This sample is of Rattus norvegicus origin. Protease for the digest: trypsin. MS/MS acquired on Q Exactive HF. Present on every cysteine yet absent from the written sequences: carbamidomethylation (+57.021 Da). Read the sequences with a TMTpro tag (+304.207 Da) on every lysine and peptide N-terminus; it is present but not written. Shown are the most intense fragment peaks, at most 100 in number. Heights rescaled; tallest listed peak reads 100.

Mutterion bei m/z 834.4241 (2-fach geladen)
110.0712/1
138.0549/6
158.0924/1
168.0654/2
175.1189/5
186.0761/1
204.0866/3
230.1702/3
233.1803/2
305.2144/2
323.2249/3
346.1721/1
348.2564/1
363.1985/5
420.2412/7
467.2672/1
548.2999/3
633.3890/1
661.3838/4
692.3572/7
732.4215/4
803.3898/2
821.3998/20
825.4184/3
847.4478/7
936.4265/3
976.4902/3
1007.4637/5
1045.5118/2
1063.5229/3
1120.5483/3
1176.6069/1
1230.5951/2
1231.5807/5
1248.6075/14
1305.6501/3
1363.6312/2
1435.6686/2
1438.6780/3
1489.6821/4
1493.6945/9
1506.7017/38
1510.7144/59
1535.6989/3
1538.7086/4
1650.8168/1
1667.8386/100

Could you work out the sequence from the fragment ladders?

The precursor ion at m/z 834.4241 carries charge 2+, so its neutral mass is 1666.834 Da.

Start at 19.018 (water plus a proton) and follow the y series from the C-terminus:
y1 175.1189: +156.1011 = R
y3 363.1985: +188.0796 = a gap consistent with G + M, or S + T
y? 692.3572: +329.1587 = residues left unassigned
y? 821.3998: +129.0426 = E
y? 936.4265: +115.0267 = D
y? 1007.4637: +71.0372 = A
y? 1120.5483: +113.0846 = L/I
y? 1248.6075: +128.0592 = Q
Intact peptide (MH+) less the final y ion: 419.23 = D with the terminal +304.21

b series (read from the N-terminus; start 1.007, a proton):
b1 420.2412: +419.2339 = D with the terminal +304.21
b2 548.2999: +128.0587 = Q
b3 661.3838: +113.0839 = L/I
b4 732.4215: +71.0377 = A
b5 847.4478: +115.0263 = D
b6 976.4902: +129.0424 = E
b7 1063.5229: +87.0327 = S
b8 1176.6069: +113.0840 = L/I
b9 1305.6501: +129.0432 = E
Delta (MH+ - H2O - last b): 344.18 = residues left unassigned

These singly charged ions give only part of the sequence: DQLADESLE(188.0796 Da)R. Leu and Ile weigh the same, so both are written L.

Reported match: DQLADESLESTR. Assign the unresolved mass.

188.0796: ST, 188.080 by calculation
The peptide's calculated mass is 1666.833 Da.

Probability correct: 0.99
Ions assigned: 158.0924 y1-NH3; 175.1189 y1; 305.2144 cleaved tag; 346.1721 y3-NH3; 363.1985 y3; 420.2412 b1; 548.2999 b2; 633.3890 a3; 661.3838 b3; 692.3572 y6; 732.4215 b4; 803.3898 y7-H2O; 821.3998 y7; 825.4184 p-H2O²⁺; 847.4478 b5; 936.4265 y8; 976.4902 b6; 1007.4637 y9; 1045.5118 b7-H2O; 1063.5229 b7; 1120.5483 y10; 1176.6069 b8; 1230.5951 y11-H2O; 1231.5807 y11-NH3; 1248.6075 y11; 1305.6501 b9; 1667.8386 p